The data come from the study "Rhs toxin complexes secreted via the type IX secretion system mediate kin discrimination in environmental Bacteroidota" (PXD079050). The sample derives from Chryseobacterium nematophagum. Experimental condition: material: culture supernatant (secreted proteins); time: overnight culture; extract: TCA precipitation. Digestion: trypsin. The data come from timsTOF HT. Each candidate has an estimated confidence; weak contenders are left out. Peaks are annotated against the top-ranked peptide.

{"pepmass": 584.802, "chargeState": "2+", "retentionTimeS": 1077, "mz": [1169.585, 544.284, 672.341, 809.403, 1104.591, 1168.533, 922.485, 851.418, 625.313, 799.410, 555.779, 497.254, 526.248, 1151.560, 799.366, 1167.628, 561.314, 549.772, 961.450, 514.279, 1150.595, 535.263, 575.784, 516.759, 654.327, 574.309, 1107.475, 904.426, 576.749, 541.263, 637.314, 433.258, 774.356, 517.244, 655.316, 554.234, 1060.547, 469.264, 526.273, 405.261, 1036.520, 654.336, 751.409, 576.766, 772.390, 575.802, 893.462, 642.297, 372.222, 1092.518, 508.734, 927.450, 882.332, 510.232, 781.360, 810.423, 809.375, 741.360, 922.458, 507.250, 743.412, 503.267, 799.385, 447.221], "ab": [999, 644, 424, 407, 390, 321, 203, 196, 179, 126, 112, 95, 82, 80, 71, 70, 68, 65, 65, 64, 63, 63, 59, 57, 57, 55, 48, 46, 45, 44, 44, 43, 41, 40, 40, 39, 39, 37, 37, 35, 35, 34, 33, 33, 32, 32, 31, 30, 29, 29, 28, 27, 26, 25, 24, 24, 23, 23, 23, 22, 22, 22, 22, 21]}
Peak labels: {"y6": 544.284, "y7": 672.341, "y9": 922.485, "y10++": 535.263, "b4": 497.254, "b5": 625.313, "b7": 809.403, "y6-H2O": 526.273, "y7-H2O": 654.327, "y7-NH3": 655.316, "y10-CH4SO++": 503.267, "b4-CH4SO": 433.258, "b5-CH4SO": 561.314, "internal-M(ox)IHQ": 526.248}
Possible sequences:
1) VM(ox)IHQPSGGAR 99%
Calculated mass: 1167.5819 Da
Bond coverage: 5 of 10
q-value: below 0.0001
Protein: ATP-dependent Clp protease proteolytic subunit (clpP, A0A3M7L7G1)
Taxon: Chryseobacterium nematophagum
Neutral mass: 1167.589 Da
Order not shown by the fragments: I3-H4, P6-S7, G8-R11